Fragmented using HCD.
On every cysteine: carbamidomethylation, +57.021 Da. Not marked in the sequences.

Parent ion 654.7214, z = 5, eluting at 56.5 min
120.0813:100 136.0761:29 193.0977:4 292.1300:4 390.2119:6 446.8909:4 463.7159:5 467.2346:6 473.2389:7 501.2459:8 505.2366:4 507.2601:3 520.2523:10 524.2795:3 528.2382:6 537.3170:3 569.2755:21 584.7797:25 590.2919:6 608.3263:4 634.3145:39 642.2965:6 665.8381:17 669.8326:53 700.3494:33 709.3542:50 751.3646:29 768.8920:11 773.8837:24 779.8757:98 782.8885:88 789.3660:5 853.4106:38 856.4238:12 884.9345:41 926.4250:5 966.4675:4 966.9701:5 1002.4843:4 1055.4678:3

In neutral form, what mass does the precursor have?
Result 3268.571 Da; calc: (m/z − 1.00728) × 5.

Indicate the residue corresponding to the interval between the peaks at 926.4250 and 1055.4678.
The gap equals 129.0428 and corresponds to glutamate (E), which has a residue mass of 129.0426.

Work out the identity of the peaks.
- 390.21: y3 +NTR
- 505.24: y4 +D
- 642.30: y5 +H
- 789.37: y6 +F
- 926.43: y7 +H
- 463.72: y7++
- 1055.47: y8 +E
- 528.24: y8++
- 584.78: y9++ +L
- 634.31: y10++ +V
- 669.83: y11++ +A
- 446.89: y11+++
- 751.36: y12++ +Y
- 501.25: y12+++
- 779.88: y13++ +G
- 520.25: y13+++
- 853.41: y14++ +F
- 569.28: y14+++
- 524.28: b9++
- 608.33: b11++ +PA
- 665.84: b12++ +D
- 709.35: b13++ +S
- 473.24: b13+++
- 782.89: b14++ +F
- 856.42: b15++ +F
- 884.93: b16++ +G
- 590.29: b16+++
- 966.47: b17++ +Y
- 700.35: b13-H2O++
- 773.88: b14-H2O++
- 292.13: internal GYA
- 120.08: F immonium
- 136.08: Y immonium
- 966.97: b17++ 13C

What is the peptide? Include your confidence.
PQRPVHFQGPADSFFGYAVLEHFHDNTR (confidence 99%)

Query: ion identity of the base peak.
Ion: F immonium. m/z: 120.0813. Corresponds to the immonium ion of phenylalanine.